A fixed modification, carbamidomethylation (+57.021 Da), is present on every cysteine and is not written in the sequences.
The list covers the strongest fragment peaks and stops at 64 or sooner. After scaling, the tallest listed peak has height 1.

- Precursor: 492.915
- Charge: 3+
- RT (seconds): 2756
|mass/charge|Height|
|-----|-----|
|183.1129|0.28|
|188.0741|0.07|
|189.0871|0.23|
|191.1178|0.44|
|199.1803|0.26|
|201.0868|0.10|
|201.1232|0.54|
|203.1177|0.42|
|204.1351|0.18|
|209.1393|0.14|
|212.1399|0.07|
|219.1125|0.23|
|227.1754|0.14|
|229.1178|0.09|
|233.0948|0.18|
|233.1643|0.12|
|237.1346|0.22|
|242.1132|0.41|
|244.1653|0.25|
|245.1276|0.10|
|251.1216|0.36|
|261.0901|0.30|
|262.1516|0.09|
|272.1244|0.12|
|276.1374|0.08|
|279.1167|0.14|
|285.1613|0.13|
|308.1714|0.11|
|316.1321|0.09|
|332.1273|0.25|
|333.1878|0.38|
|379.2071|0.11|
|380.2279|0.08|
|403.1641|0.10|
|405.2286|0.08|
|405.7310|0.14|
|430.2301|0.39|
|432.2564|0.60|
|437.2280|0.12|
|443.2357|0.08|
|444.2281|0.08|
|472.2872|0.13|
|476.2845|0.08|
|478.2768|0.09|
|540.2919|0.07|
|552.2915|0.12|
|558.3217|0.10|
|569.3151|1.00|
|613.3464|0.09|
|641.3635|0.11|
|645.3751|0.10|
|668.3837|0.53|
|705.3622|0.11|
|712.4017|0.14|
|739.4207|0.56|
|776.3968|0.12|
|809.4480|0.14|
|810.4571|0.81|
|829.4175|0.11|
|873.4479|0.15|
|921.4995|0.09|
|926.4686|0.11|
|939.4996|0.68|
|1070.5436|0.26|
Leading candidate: STAFMEAAVHVASR
Confidence: 99%
Calculated mass: 1475.7191 Da; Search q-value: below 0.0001; Measured neutral mass: 1475.723 Da; Order not fixed by the main ion series: S1-T2, A3-F4, S13-R14
Assigned peaks:
mz,ion
189.0871,b2
191.1178,int(AF-CO)
201.0868,int(EA)
209.1393,int(VH-CO)
219.1125,int(AF)
233.0948,int(ME-CO)
237.1346,int(VH)
242.1132,b3-H2O
245.1276,y2-NH3
251.1216,int(FM-CO)
261.0901,int(ME)
262.1516,y2
272.1244,int(EAA)
279.1167,int(FM)
285.1613,y5++
308.1714,int(AVH)
332.1273,int(MEA)
333.1878,y3
379.2071,int(AAVH)
403.1641,int(MEAA)
405.7310,y8++
432.2564,y4
552.2915,y5-NH3
569.3151,y5
668.3837,y6
739.4207,y7
810.4571,y8
939.4996,y9
1070.5436,y10
Apparently also in the isolation window: EVLLFPAM(+15.99)KPEGK [z=3] - y2 204.1351, b2 229.1178, y4 430.2301, y5 558.3217, y6 705.3622, y7 776.3968, y8 873.4479

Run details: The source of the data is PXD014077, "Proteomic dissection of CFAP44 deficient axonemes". Sample from Leishmania mexicana MHOM/GT/2001/U1103. Digestion protease: trypsin. Recorded with HCD fragmentation (instrument: Q Exactive).